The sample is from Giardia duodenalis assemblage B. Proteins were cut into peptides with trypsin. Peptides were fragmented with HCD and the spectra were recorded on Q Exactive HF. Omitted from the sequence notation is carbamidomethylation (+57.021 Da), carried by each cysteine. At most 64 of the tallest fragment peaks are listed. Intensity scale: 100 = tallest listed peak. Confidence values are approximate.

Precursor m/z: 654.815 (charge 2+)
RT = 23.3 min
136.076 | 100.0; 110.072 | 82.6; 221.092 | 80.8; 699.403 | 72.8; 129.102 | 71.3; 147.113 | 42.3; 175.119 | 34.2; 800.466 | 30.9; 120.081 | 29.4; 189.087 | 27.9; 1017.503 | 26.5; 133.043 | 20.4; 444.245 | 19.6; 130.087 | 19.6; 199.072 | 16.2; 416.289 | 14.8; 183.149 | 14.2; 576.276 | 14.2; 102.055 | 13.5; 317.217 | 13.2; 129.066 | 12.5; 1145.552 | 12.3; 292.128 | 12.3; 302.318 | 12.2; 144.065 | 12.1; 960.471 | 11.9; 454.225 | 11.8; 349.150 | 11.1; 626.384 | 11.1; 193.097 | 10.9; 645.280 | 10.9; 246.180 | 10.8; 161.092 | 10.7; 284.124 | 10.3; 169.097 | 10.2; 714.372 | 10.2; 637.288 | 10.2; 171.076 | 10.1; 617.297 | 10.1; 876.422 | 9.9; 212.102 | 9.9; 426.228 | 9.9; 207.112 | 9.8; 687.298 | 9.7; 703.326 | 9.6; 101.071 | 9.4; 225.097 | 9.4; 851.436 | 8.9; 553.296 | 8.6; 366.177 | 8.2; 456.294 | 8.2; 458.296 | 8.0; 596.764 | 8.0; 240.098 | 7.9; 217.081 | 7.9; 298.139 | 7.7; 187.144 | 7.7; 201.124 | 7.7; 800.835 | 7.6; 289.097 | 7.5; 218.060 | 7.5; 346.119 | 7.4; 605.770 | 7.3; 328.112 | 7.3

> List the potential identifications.
YGAGCTPADVAVK
Probability: 0.99

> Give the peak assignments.
imm Y 136.076
b2 221.092
y7 699.403
y1-H2O 129.102
y1 147.113
y10 1017.503
imm C(cam) 133.043
y1-NH3 130.087
y4 416.289
y3 317.217
int GA 129.066
y12 1145.552
b3 292.128
y9 960.471
b4 349.150
a2 193.097
y2 246.180
int PAD 284.124
int PA 169.097
int GA-CO 101.071
int PADVAV 553.296
int AGC 289.097
int GC 218.060
int GAGC 346.119

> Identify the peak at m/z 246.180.
m/z 246.180, ion y2, the last 2 residues (VK), charge 1+.

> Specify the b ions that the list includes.
b2, b3 and b4.

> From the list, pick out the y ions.
y1, y2, y3, y4, y7, y9, y10 and y12.

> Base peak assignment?
m/z 136.076 is due to imm Y, that is, the immonium ion of tyrosine.